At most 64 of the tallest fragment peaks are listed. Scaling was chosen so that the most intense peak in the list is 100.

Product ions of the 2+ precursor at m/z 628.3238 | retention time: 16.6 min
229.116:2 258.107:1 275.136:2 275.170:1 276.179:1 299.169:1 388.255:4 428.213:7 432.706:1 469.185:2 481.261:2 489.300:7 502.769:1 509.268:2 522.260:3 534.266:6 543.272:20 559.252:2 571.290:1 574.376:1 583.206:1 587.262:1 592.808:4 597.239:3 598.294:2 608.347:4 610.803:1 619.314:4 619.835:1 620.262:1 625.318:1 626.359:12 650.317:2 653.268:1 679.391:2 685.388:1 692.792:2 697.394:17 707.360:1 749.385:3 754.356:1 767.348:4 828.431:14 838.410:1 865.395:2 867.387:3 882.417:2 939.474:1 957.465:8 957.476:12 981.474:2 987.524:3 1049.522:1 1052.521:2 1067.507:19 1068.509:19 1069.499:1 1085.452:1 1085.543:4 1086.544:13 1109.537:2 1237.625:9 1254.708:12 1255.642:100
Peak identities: 275.170 = y_3, 388.255 = y_4, 489.300 = y_5, 626.359 = y_6, 697.394 = y_7, 828.431 = y_8, 957.476 = y_9, 1085.543 = y_10, 543.272 = y_10++, 592.808 = y_11++, 299.169 = b_3, 428.213 = b_4, 559.252 = b_5, 767.348 = b_7, 981.474 = b_9, 1052.521 = b_10, 1109.537 = b_11, 608.347 = y_6-H2O, 679.391 = y_7-H2O, 939.474 = y_9-H2O, 1068.509 = y_10-NH3, 534.266 = y_10-H2O++, 619.314 = p-H2O++, 1255.642 = p, 258.107 = int QE, 469.185 = int EMAH
What it could be: {"AVQEMAHTLAGK": 0.99}
Modified residues: none; Matched intensity: 69%; Bonds covered: 11 of 11; Source protein: Chaperone protein DnaK (dnaK, B2UKV6); Protein positions: 345-356; Peptide ends: one end was not made by the enzyme; Order taken from the database: none

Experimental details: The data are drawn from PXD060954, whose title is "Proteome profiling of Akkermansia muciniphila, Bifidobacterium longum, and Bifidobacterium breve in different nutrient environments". The material is from Akkermansia muciniphila ATCC BAA-835. Experimental condition: strain: ATCC BAA-835; treatment: monoculture; medium: BHI base medium; material: cell pellet; time: 24 h. The protein sample was treated with trypsin for digestion. The instrument used was timsTOF Pro.